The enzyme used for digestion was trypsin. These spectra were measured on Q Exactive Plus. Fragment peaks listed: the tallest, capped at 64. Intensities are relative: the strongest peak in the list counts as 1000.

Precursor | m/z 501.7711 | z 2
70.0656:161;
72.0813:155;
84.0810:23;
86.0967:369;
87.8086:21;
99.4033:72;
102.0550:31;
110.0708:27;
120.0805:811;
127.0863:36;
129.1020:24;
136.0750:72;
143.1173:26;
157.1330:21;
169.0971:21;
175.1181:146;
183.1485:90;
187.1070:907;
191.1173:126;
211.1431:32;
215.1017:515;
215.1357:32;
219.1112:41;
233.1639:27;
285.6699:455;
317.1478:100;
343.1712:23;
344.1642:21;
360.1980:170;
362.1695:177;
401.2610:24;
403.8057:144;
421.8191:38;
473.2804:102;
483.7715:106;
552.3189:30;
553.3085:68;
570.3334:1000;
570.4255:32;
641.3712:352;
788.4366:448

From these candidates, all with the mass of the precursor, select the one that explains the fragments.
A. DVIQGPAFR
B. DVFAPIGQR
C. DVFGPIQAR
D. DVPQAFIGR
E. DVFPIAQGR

Result: B, DVFAPIGQR.

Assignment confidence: secure
Fragment ions: [(175.1181, "y1"), (360.1980, "y3"), (473.2804, "y4"), (570.3334, "y5"), (285.6699, "y5^2+"), (641.3712, "y6"), (788.4366, "y7"), (215.1017, "b2"), (362.1695, "b3"), (343.1712, "y3-NH3"), (553.3085, "y5-NH3"), (187.1070, "a2"), (169.0971, "int AP"), (183.1485, "int PI-CO"), (191.1173, "int FA-CO"), (211.1431, "int PI"), (219.1112, "int FA"), (70.0656, "Imm-P"), (72.0813, "Imm-V"), (86.0967, "Imm-L/I"), (120.0805, "Imm-F")]